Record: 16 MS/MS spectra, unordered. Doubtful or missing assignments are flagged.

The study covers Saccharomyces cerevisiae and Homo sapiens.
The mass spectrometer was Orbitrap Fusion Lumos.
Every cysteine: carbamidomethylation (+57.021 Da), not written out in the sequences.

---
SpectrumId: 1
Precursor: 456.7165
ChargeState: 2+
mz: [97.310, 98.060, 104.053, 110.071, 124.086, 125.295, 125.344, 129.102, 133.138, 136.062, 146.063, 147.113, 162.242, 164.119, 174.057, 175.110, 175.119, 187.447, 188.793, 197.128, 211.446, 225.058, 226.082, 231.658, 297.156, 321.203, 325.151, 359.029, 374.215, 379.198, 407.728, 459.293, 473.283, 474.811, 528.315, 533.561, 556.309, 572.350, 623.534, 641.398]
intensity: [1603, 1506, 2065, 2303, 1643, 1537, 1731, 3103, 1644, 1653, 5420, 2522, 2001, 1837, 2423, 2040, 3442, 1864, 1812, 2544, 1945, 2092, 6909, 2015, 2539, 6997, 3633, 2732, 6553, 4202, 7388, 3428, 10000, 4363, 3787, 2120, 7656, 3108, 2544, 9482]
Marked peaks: y1+ +K (147.113); y4+ +PSK (459.293); b1+ +[+42.0106]-M (174.057); y1-H2O+ (129.102); y5-H3PO4+ (528.315); y6-H3PO4+ (641.398); y6-H3PO4++ (321.203); a1+ (146.063); precursor-H3PO4++ (407.728); immonium M (104.053)
Candidate: [+42.0106]-MIS[+79.9663]PSKK
Confidence: secure
Explained intensity: 34%
Observed mass: 911.418 Da

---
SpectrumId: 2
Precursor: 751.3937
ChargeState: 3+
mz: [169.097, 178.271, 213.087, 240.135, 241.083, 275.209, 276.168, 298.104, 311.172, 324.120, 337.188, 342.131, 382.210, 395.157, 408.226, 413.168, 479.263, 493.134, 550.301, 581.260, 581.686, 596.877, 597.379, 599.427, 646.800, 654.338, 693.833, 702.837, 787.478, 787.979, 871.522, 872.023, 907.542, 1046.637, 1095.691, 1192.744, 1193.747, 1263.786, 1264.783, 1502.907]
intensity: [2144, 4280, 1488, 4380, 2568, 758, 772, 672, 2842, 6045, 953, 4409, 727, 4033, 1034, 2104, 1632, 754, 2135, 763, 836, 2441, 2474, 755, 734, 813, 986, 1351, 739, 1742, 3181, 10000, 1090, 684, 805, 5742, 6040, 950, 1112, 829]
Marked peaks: no ion series assigned
Candidate: no reliable match
Observed mass: 2251.159 Da

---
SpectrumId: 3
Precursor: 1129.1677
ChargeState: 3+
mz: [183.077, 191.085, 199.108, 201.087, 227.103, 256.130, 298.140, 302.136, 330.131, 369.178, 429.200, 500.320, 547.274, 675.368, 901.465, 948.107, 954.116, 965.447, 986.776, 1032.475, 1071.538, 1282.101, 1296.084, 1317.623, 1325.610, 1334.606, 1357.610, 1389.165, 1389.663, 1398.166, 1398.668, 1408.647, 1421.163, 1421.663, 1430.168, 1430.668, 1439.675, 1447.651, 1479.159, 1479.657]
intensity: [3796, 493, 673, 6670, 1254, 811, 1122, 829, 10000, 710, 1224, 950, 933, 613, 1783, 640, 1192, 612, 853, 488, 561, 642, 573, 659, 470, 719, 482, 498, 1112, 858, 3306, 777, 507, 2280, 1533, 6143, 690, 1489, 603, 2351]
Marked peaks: no ion series assigned
Candidate: no confident match
Observed mass: 3384.481 Da

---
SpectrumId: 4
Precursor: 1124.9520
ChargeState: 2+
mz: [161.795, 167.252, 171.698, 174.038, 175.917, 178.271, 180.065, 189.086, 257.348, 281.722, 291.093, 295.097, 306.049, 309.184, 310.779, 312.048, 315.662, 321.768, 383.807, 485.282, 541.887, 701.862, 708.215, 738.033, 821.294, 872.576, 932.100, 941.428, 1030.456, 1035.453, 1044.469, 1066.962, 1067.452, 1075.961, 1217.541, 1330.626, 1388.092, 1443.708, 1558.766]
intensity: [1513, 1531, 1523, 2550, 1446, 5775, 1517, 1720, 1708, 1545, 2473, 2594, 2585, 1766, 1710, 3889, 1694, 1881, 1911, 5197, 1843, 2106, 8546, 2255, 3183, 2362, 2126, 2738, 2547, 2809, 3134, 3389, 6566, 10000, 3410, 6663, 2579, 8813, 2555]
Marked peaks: no ion series assigned
Candidate: no peptide assigned
Observed mass: 2247.889 Da

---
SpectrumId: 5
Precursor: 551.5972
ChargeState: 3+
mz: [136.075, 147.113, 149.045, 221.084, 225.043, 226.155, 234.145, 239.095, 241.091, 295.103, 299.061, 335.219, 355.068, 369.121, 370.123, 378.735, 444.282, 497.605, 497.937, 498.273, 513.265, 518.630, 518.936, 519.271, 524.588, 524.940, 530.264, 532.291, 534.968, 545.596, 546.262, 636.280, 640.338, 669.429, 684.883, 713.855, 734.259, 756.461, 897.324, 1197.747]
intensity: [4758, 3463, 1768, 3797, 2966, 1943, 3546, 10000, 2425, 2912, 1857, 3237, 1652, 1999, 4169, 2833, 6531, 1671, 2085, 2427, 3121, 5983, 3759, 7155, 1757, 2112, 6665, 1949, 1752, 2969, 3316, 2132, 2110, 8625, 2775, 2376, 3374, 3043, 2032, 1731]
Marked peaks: y1+ +K (147.113); y2+ +S (234.145); y4+ +PI (444.282); y6+ +PK (669.429); y6++ (335.219); y7+ +S (756.461); y7++ (378.735); y10++ +SGY (532.291); b6+ (734.259); b7+ +Y (897.324); y12-H3PO4++ (640.338); y13-H3PO4++ (713.855); b6-H3PO4+ (636.280); precursor-H3PO4+++ (518.936); precursor-CH4SO+++ (530.264); precursor-H2O+++ (545.596); int PK (226.155); immonium Y (136.075)
Candidate: KM[+15.9949]S[+79.9663]FSGYSPKPISK
Confidence: favoured
Other candidates: KM[+15.9949]SFS[+79.9663]GYSPKPISK, outside chance
Observed mass: 1651.770 Da

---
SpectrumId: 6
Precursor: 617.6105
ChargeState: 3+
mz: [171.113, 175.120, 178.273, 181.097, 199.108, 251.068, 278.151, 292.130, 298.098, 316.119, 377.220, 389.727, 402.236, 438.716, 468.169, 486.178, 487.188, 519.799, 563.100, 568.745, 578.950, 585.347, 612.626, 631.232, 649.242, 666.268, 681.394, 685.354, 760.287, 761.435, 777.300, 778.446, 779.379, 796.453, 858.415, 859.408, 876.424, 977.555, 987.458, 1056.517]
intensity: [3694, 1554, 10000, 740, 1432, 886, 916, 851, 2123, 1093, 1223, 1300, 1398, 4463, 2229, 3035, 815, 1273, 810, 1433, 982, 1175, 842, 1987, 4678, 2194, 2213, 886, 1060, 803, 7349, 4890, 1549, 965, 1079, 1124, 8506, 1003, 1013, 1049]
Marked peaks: no ion series assigned
Candidate: not identified
Observed mass: 1849.810 Da

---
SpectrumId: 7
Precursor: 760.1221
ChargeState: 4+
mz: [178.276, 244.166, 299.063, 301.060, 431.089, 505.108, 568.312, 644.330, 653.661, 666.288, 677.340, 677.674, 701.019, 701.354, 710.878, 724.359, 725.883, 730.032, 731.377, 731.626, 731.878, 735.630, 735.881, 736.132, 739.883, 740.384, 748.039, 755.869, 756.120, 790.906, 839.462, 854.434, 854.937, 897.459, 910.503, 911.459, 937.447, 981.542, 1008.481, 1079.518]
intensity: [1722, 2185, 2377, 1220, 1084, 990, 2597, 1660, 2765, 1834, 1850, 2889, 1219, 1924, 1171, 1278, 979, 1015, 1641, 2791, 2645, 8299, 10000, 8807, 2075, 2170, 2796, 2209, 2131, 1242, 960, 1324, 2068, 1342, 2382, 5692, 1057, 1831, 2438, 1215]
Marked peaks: no ion series assigned
Candidate: unassigned
Observed mass: 3036.459 Da

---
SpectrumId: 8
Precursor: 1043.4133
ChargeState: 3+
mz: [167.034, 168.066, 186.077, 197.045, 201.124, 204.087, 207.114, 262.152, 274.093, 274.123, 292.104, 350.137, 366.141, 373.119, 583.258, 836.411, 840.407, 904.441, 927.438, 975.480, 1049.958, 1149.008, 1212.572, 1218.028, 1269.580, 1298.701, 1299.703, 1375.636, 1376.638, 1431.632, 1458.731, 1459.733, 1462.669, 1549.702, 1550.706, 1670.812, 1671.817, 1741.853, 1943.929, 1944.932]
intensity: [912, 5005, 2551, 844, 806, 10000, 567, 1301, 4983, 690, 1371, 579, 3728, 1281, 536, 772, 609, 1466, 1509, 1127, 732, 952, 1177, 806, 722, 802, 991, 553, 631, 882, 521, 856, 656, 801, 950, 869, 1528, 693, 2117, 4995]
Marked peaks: no ion series assigned
Candidate: none found
Observed mass: 3127.218 Da

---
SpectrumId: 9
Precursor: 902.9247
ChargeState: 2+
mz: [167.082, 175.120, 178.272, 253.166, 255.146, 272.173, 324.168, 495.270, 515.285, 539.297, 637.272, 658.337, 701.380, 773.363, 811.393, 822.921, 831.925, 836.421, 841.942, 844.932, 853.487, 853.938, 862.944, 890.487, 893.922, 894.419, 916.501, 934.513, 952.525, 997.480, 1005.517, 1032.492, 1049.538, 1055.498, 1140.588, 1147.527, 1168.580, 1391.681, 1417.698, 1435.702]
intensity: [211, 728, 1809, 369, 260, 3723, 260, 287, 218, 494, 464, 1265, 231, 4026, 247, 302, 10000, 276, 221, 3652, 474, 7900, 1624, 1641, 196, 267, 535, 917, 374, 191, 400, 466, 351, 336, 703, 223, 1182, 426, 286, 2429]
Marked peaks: no ion series assigned
Candidate: not identified
Observed mass: 1803.835 Da

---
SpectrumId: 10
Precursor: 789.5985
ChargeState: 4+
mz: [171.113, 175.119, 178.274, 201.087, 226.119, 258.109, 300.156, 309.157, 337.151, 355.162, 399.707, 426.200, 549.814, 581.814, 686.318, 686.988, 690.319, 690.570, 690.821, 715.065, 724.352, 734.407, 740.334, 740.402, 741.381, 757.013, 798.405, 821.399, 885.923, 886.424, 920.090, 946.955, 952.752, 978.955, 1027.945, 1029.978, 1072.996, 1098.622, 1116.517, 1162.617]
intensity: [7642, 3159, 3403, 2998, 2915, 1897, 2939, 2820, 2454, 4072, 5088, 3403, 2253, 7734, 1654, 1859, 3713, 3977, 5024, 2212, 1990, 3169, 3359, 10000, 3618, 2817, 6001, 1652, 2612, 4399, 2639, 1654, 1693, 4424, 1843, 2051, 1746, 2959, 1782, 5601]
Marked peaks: no ion series assigned
Candidate: no peptide assigned
Observed mass: 3154.365 Da

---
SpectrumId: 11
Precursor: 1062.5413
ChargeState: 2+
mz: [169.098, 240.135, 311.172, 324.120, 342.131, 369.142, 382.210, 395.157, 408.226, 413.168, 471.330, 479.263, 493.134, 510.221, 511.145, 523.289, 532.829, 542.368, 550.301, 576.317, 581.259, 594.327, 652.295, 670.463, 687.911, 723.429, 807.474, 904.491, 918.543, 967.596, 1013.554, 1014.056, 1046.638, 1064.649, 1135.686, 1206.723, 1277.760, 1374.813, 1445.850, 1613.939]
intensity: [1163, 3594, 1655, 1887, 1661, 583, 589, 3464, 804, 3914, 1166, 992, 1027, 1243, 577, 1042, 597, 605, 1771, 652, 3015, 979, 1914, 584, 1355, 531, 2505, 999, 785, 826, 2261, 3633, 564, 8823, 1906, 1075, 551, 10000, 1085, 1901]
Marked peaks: y4+ (471.330); y5+ +A (542.368); y6+ +K (670.463); y9+ +PAE (967.596); y10+ +P (1064.649); y10++ (532.829); y11+ +A (1135.686); y12+ +A (1206.723); y13+ +A (1277.760); y14+ +P (1374.813); y14++ (687.911); y15+ +A (1445.850); y15++ (723.429); y17+ +PA (1613.939); y17++ (807.474); b4+ (511.145); y10-H2O+ (1046.638); b3-H3PO4+ (342.131); b4-H3PO4+ (413.168); b4-H2O+ (493.134); b5-H3PO4+ (510.221); b6-H3PO4+ (581.259); b7-H3PO4+ (652.295); precursor-H3PO4++ (1013.554); int AP (169.098); int APA (240.135); int APAA (311.172); int PAAPA (408.226); int PAAPAA (479.263); int PPAEK (523.289); int PPAEKA (594.327); precursor-H3PO4++ isotope (1014.056)
Candidate: [+42.0106]-S[+79.9663]ETAPAAPAAAPPAEKAPVKK
Confidence: favoured
Other candidates: [+42.0106]-SET[+79.9663]APAAPAAAPPAEKAPVKK, outside chance
Observed mass: 2123.068 Da

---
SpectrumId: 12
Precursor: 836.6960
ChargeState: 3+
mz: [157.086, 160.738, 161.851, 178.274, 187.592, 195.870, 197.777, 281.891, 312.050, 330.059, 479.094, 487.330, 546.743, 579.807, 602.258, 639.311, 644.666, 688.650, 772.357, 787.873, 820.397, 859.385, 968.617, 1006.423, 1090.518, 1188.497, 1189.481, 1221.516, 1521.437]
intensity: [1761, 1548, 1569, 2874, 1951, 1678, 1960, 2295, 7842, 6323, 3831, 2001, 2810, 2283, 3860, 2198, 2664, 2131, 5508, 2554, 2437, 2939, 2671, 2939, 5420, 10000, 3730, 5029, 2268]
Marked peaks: no ion series assigned
Candidate: no confident match
Observed mass: 2507.066 Da

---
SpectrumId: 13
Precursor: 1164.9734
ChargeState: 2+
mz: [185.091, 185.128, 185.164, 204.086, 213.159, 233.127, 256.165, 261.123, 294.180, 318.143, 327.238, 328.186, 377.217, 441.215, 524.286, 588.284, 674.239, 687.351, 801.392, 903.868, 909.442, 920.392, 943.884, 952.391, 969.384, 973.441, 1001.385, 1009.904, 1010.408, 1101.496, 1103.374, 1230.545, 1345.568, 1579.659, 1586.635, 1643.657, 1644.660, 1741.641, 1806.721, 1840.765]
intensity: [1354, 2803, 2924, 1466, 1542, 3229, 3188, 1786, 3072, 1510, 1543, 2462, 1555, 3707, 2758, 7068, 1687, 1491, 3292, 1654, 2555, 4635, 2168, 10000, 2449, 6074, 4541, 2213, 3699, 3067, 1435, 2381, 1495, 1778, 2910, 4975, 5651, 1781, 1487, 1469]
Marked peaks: y2+ +FK (294.180); y3+ +M[+15.9949] (441.215); y5+ +VF (687.351); y6+ +N (801.392); y8+ +GD (973.441); y9+ +Q (1101.496); y10+ +E (1230.545); y11+ +D (1345.568); y17++ (1001.385); b2+ +IV (213.159); b3+ +D (328.186); b16+ (1741.641); y3-CH4SO+ (377.217); y4-CH4SO+ (524.286); y8-CH4SO+ (909.442); y14-H3PO4+ (1586.635); y16-H3PO4+ (1806.721); y16-H3PO4++ (903.868); y17-H3PO4++ (952.391); y17-CH4SO++ (969.384); y18-H3PO4++ (1009.904); a2+ (185.164); int PY-CO (233.127); int PY (261.123); int PYG (318.143); y18-H3PO4++ isotope (1010.408)
Candidate: IVDPYGGS[+79.9663]DDEQGDNVFM[+15.9949]FK
Confidence: secure
Explained intensity: 65%
Observed mass: 2327.932 Da

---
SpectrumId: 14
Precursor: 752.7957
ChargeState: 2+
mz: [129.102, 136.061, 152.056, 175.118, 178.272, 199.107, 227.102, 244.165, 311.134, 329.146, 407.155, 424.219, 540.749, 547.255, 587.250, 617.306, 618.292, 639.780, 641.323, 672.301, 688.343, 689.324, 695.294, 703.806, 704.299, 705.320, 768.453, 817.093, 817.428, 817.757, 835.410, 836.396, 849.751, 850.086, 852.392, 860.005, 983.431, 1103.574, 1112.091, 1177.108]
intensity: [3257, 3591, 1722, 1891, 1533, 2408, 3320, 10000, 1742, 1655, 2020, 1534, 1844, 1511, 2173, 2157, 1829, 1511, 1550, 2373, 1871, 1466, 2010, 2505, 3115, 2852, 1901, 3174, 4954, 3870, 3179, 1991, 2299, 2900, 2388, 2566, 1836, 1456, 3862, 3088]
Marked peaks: no ion series assigned
Candidate: unknown
Observed mass: 1503.577 Da

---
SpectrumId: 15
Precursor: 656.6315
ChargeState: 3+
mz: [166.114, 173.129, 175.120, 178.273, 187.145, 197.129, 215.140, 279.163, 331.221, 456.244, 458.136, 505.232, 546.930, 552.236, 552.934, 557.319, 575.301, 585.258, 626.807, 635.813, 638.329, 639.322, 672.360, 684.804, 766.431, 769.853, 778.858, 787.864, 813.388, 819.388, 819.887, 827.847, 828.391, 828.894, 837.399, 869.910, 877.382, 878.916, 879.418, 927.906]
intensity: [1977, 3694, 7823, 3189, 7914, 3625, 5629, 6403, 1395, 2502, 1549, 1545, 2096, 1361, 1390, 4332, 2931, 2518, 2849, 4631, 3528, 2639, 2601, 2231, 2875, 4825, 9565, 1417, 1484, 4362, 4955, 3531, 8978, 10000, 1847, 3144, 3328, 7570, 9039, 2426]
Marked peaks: no ion series assigned
Candidate: no confident match
Observed mass: 1966.873 Da

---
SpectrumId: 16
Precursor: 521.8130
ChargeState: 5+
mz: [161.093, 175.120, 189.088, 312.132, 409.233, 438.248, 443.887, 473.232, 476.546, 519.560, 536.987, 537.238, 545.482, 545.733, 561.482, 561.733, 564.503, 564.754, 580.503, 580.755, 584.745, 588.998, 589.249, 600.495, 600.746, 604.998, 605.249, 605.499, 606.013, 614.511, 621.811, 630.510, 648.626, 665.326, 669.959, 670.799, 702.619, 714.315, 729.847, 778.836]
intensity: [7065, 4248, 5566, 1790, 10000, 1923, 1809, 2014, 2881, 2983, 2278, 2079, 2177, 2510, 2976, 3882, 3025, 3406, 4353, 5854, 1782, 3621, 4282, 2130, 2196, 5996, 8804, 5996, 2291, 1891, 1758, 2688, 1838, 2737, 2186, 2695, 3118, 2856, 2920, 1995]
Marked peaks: no ion series assigned
Candidate: unassigned
Observed mass: 2604.029 Da